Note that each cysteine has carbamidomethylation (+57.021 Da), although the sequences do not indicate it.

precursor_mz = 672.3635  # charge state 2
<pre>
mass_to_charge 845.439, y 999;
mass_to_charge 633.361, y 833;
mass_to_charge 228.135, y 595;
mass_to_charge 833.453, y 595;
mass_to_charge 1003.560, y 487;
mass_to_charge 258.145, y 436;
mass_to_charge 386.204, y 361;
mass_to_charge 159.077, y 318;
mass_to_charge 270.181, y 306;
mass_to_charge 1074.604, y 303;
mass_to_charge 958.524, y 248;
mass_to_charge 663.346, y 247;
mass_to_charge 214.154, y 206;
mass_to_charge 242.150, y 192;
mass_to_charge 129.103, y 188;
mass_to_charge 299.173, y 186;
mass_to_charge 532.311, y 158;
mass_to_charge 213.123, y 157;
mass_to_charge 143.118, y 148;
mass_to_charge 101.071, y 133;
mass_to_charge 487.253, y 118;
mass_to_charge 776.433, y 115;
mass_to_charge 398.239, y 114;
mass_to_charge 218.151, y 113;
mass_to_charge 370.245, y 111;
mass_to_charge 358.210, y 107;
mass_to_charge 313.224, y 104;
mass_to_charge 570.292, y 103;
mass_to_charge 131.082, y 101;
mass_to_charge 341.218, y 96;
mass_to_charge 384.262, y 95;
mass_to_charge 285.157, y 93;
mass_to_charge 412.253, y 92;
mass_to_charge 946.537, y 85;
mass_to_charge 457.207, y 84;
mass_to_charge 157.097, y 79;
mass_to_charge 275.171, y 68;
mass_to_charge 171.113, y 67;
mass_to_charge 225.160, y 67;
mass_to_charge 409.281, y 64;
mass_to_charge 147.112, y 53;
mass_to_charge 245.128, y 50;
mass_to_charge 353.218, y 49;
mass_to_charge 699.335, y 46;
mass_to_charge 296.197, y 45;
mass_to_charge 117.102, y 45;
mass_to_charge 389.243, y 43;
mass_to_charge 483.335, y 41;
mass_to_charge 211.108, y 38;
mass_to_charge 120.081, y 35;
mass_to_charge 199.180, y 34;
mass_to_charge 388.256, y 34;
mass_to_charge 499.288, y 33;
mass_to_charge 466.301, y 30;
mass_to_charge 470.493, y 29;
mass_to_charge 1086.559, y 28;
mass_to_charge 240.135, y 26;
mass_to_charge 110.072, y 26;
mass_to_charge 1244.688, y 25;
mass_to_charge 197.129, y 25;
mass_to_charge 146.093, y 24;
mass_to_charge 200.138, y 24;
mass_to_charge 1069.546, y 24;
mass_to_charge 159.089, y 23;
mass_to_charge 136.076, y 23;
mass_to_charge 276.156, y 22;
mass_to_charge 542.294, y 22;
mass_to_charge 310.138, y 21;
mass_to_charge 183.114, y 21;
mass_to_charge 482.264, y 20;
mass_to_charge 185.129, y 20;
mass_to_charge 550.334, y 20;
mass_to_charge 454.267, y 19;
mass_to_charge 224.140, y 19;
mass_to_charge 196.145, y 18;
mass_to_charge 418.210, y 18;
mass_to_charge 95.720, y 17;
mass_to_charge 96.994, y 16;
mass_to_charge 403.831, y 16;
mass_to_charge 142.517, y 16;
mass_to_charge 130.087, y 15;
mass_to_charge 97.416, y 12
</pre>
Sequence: SAVQIPDPFLEK, 99%
Modified residues: none
Formula: C62H98N14O19
Error: -0.6 ppm
Share of listed intensity explained: 47%
Backbone bonds with an ion: 8 of 11
Protein: Phosphoribosylformylglycinamidine synthase subunit PurL (purL, A0A060HNR8)
Protein's organism: Nitrososphaera viennensis
Measured neutral mass: 1342.712 Da
Assigned peaks: 845.439 y7, 633.361 y5, 258.145 b3, 386.204 b4, 159.077 b2, 958.524 y8, 129.103 y1-H2O, 299.173 int AVQ, 101.071 Imm-Q, 487.253 int PFLE, 358.210 a4, 570.292 int PDPFL, 131.082 a2, 341.218 int VQI, 412.253 int AVQI, 457.207 int PDPF, 147.112 y1, 699.335 int PDPFLE, 389.243 y3, 120.081 Imm-F, 499.288 b5, 240.135 b3-H2O, 276.156 y2, 310.138 int PDP, 482.264 b5-NH3, 130.087 y1-NH3

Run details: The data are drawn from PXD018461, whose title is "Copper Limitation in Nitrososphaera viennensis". The sample derives from Nitrososphaera viennensis EN76. Sample conditions: strain: EN76; material: cells; treatment: copper limitation (TETA chelator); time: 13 days; extract: TRIzol protein extract. The digestion used trypsin. Instrument = Q Exactive Plus. Peaks come from MaxQuant's processed lists, in which most multiply charged fragments are given as 1+.